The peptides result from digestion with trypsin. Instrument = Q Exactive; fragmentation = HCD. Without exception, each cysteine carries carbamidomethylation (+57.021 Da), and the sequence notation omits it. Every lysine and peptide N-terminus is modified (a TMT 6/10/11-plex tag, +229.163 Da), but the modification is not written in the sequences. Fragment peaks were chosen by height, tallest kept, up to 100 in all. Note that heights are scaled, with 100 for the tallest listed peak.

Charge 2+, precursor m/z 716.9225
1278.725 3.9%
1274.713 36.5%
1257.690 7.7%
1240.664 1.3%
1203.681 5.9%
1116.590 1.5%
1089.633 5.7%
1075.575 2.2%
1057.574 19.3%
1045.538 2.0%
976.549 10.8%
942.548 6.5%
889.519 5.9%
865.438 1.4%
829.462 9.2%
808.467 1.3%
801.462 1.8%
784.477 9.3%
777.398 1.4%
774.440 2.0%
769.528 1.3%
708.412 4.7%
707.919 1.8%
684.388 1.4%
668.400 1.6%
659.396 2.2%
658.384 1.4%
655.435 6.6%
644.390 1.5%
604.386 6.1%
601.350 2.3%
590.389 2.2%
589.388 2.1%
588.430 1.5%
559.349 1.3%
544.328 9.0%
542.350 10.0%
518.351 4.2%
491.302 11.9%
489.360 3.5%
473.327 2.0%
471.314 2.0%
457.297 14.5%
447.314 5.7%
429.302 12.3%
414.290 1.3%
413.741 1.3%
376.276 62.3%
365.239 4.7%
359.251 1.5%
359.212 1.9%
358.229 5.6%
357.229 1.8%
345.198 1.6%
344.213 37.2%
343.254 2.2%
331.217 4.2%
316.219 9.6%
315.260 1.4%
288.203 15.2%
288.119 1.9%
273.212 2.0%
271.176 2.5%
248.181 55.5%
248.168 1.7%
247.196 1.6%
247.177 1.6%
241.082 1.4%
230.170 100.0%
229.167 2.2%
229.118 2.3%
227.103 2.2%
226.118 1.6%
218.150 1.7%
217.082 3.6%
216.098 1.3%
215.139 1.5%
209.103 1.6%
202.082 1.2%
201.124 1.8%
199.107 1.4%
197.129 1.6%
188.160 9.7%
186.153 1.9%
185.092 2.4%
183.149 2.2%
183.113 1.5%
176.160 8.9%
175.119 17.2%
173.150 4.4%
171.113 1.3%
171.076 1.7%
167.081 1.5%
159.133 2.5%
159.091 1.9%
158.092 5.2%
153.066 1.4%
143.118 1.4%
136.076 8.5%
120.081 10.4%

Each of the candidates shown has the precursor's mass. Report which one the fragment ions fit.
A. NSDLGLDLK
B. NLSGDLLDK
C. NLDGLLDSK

B fits best.

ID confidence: almost certain, 99%
Peaks accounted for: 376.28: y1 | 491.30: y2 | 604.39: y3 | 889.52: y6 | 976.55: y7 | 1089.63: y8 | 344.21: b1 | 457.30: b2 | 544.33: b3 | 601.35: b4 | 829.46: b6 | 942.55: b7 | 1057.57: b8 | 359.25: y1-NH3 | 316.22: a1 | 429.30: a2 | 801.46: a6 | 707.92: precursor-H2O^2 | 708.41: precursor-NH3^2 | 230.17: intact tag